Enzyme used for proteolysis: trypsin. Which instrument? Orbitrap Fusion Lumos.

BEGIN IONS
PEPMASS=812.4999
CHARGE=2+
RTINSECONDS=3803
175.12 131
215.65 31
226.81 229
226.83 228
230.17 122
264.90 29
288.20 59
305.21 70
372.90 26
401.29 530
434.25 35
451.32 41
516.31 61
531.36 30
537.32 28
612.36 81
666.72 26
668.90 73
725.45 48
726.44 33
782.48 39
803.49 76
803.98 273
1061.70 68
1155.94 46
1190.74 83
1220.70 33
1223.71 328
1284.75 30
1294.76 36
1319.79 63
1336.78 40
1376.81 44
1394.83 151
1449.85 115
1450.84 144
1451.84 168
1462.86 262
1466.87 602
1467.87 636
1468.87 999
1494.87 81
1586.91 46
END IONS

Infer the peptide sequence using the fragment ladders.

Precursor record: m/z 812.4999 | charge 2+ | neutral mass 1622.985 Da.

With water plus a proton (19.018) as the starting point, the y ladder from the C-terminus reads:
y1 175.12: +156.10 = R
y2 288.20: +113.08 = L/I
y3 401.29: +113.09 = L/I
y4 516.31: +115.02 = D
y6 1061.70: +545.39 = a gap that may be K(+304.21) + L/I (this step gives no order)
y7 1190.74: +129.04 = E
From: last y ion; to: whole peptide (MH+); difference: 433.25 = E with the terminal +304.21

b-ion series, N-terminus onward, starting at 1.007 (a proton):
b1 434.25: +433.24 = E with the terminal +304.21
b? 1223.71: +789.46 = residues not identified by this step
b? 1336.78: +113.07 = L/I
From: last b ion; to: whole peptide (MH+ - H2O); difference: 269.20 = a gap that may be L/I + R (this step gives no order)

Reading, N- to C-terminus: (+304.21)-EE[gap 545.39]DLLR (unresolved stretches are given as masses). Any L could be I.

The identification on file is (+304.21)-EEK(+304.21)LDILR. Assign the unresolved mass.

- K(+304.21)L: calculated 545.386, observed 545.39
Total: 1622.985 Da calculated, 1622.985 Da from the precursor.

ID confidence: very high, 99%
Peak labels:
mz,ion
175.12,y1
288.20,y2
305.21,intact tag
401.29,y3
434.25,b1
516.31,y4
531.36,y6^2
612.36,b5^2
668.90,b6^2
725.45,b7^2
803.49,prec-18^2
803.98,prec-17^2
1061.70,y6
1190.74,y7
1223.71,b5
1336.78,b6